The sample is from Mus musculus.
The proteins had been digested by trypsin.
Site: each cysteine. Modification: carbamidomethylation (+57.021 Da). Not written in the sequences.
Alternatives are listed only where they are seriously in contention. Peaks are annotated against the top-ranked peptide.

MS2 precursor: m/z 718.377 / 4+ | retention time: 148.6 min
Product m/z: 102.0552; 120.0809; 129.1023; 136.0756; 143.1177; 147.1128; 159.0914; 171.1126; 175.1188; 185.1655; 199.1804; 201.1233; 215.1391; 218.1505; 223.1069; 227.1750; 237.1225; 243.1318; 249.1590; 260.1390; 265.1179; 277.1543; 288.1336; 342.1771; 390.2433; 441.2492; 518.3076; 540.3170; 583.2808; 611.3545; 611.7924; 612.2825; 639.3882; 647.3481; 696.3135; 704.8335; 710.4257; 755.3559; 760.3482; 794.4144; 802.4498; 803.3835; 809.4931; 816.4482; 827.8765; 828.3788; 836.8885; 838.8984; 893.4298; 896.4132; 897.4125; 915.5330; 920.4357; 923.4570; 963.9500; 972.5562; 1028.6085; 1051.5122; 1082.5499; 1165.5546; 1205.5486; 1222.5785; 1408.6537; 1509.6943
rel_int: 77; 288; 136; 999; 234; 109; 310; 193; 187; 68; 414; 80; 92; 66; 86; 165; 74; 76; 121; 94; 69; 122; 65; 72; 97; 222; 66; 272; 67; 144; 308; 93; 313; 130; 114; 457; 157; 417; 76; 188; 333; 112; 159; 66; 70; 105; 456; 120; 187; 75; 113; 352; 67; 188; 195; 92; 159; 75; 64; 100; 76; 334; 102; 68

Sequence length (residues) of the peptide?
24 residues in total.

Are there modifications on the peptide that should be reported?
Modifications to report: none.

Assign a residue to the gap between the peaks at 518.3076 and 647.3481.
Difference 129.0405, in line with glutamate (E) (residue mass 129.0426).

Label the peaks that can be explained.
136.08 [imm Y], 704.83 [y11++], 836.89 [y13++], 755.36 [y12++], 199.18 [int. LI-CO], 1222.58 [y10], 639.39 [int. PPFVVV], 159.09 [imm W], 611.79 [y10++], 120.08 [imm F], 540.32 [int. PPFVV], 143.12 [a2], 441.25 [int. PPFV], 171.11 [b2], 923.46 [y7], 794.41 [y6], 175.12 [y1], 893.43 [y14++], 227.18 [int. LI], 809.49 [b8], 710.43 [b7], 611.35 [b6], 647.35 [y5], 277.15 [int. YL], 249.16 [int. YL-CO], 696.31 [y11-NH3++], 828.38 [y13-NH3++], 1408.65 [y11], 1165.55 [y9], 390.24 [y3], 260.14 [int. TW-CO], 972.56 [b9], 102.06 [imm E], 1205.55 [y10-NH3], 1051.51 [y8], 237.12 [int. YT-CO], 827.88 [y13-H2O++], 265.12 [int. YT], 1509.69 [y12], 583.28 [y9++], 518.31 [y4], 288.13 [int. TW]

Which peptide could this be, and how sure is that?
VAPPFVVVYLIYTWGNQEFEQSKR (prob. 99%)

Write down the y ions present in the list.
y1, y3, y4, y5, y6, y7, y8, y9, y10, y11, y12, y13 and y14.